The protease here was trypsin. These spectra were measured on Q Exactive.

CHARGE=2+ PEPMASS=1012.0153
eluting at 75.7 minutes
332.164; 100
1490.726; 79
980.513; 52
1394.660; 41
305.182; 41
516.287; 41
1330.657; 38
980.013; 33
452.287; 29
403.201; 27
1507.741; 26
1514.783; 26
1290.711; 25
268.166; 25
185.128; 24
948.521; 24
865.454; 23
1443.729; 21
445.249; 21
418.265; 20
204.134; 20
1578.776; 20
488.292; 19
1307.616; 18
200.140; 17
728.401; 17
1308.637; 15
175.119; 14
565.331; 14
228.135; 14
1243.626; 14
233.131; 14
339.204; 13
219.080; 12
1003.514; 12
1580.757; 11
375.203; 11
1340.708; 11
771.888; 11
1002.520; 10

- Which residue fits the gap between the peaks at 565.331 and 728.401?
  The separation is 163.070, consistent with tyrosine (Y) at residue mass 163.063.

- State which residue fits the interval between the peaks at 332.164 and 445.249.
  Observed difference: 113.085. Matching residue: leucine or isoleucine (L/I). Residue mass: 113.084.

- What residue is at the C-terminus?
  Residue: lysine (K).

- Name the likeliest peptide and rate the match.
  * LAM[+15.9949]IAISGM[+15.9949]THHYFLTGK, 0.99

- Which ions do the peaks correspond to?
  185.128 -> b2, 204.134 -> y2, 219.080 -> AM[+15.9949] internal, 268.166 -> b3-CH4SO, 305.182 -> y3, 332.164 -> b3, 403.201 -> AM[+15.9949]IA internal, 418.265 -> y4, 445.249 -> b4, 452.287 -> b5-CH4SO, 488.292 -> a5, 516.287 -> b5, 565.331 -> y5, 728.401 -> y6, 865.454 -> y7, 980.013 -> precursor-CH4SO²⁺, 980.513 -> precursor-CH4SO²⁺+i, 1002.520 -> y8, 1003.514 -> precursor-NH3²⁺, 1243.626 -> y11-CH4SO, 1307.616 -> y11, 1330.657 -> y12-CH4SO, 1394.660 -> y12, 1490.726 -> y13-NH3, 1507.741 -> y13, 1514.783 -> y14-CH4SO, 1578.776 -> y14